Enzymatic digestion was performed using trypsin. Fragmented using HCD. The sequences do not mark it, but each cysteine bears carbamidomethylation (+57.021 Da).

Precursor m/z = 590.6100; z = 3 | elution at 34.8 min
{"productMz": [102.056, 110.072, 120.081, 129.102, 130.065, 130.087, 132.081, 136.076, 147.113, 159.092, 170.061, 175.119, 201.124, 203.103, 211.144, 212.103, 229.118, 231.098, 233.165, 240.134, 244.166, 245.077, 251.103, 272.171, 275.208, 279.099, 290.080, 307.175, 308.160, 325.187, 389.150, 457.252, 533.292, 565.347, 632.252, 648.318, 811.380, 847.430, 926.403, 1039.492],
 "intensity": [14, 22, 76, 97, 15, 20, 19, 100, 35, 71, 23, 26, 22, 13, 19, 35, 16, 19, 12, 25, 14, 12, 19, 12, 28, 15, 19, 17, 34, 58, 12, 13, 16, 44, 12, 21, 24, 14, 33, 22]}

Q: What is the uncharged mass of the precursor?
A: (m/z − 1.00728) × 3 = 1768.808 Da.

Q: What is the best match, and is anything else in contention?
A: WCEVGVLDYDEEKK
Assignment confidence: 0.90
Not ruled out: n/a

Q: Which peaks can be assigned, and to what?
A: 102.056 is immonium E, 129.102 is y1-H2O, 130.087 is y1-NH3, 136.076 is immonium Y, 147.113 is y1, 159.092 is immonium W, 275.208 is y2, 389.150 is int(CEV), 533.292 is y4, 632.252 is b5, 648.318 is y5, 811.380 is y6, 926.403 is y7, 1039.492 is y8

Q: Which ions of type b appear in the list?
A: b5.